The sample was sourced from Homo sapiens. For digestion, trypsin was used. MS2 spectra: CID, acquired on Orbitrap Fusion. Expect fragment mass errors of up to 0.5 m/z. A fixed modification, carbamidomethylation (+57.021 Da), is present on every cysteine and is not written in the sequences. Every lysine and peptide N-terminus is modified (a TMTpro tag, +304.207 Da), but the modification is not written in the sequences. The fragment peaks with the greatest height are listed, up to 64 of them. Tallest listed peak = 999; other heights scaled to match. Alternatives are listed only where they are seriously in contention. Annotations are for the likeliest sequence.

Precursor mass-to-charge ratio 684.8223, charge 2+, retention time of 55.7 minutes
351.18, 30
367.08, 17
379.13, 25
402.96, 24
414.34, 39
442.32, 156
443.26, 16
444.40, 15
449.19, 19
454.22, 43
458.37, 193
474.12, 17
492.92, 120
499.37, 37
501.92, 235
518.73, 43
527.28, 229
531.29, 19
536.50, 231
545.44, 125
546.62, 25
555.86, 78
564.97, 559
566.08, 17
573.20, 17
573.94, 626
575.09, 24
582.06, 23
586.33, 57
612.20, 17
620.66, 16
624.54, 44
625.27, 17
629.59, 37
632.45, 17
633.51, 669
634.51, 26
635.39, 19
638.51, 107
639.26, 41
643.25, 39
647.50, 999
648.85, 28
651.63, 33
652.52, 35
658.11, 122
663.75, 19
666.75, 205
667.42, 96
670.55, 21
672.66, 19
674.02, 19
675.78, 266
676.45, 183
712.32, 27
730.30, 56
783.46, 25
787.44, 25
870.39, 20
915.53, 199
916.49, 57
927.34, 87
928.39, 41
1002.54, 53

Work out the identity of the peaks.
454.22 is y(5) | 639.26 is y(7) +GQ | 783.46 is y(9) +GS | 927.34 is y(11) +GS | 442.32 is b(1) +H | 499.37 is b(2) +G | 586.33 is b(3) +S | 643.25 is b(4) +G | 730.30 is b(5) +S | 787.44 is b(6) +G | 915.53 is b(7) +Q | 458.37 is b(7)++ | 1002.54 is b(8) +S | 501.92 is b(8)++ | 545.44 is b(9)++ +S | 573.94 is b(10)++ +G | 647.50 is b(11)++ +F | 712.32 is b(5)-H2O | 564.97 is b(10)-H2O++ | 414.34 is a(1) | 675.78 is p-H2O++ | 443.26 is b(1) iso1 | 916.49 is b(7) iso1 | 928.39 is y(11) iso1

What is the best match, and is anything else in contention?
HGSGSGQSSGFG, probability 99%

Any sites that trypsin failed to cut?
There are none.

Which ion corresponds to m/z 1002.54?
Identity of m/z 1002.54: b(8) - the first 8 residues (HGSGSGQS), charge 1+.